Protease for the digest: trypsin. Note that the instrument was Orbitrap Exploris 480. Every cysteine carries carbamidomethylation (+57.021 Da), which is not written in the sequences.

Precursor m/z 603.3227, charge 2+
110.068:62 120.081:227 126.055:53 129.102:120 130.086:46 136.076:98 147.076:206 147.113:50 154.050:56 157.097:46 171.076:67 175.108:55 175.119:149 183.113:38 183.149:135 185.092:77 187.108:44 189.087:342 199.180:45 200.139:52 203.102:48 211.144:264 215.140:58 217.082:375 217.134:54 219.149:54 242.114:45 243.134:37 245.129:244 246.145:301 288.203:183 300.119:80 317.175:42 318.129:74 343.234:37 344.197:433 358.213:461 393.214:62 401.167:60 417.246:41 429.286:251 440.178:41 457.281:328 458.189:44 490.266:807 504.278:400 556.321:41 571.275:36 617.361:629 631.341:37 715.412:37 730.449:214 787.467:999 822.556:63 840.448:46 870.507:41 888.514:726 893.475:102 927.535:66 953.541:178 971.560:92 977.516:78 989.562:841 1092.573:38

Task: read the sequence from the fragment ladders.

Neutral mass 1204.631 Da (precursor m/z 603.3227, 2+).

y ladder as read from the C-terminus, with water plus a proton (19.018) as the base:
y1 175.119: +156.101 = R
y2 288.203: +113.084 = L/I
y3 417.246: +129.043 = E
y4 504.278: +87.032 = S
y5 617.361: +113.083 = L/I
y6 730.449: +113.088 = L/I
y7 787.467: +57.018 = G
y8 888.514: +101.047 = T
y9 989.562: +101.048 = T
What remains between the final y ion and the whole peptide (MH+)? 216.08 = maybe D + T, or E + S; order not shown

Beginning at a proton (1.007), read the b ions from the N-terminus:
b2 217.082: +216.075 = maybe D + T, or E + S; order not shown
b3 318.129: +101.047 = T

That gives [216.075]TTGLLSELR; these steps do not settle the rest. Leu and Ile weigh the same, so both are written L.

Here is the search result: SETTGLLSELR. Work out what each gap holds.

216.075 = SE (calculated 216.075)
Total: 1204.630 Da calculated, 1204.631 Da from the precursor.

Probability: 99%
Interpreted peaks:
175.108 TT-CO internal
175.119 y1
185.092 TT-H2O internal
189.087 a2
203.102 TT internal
215.140 EL-CO internal
217.082 b2
243.134 EL internal
288.203 y2
300.119 b3-H2O
318.129 b3
401.167 b4-H2O
417.246 y3
458.189 b5-H2O
504.278 y4
571.275 b6-H2O
617.361 y5
730.449 y6
787.467 y7
870.507 y8-H2O
888.514 y8
971.560 y9-H2O
989.562 y9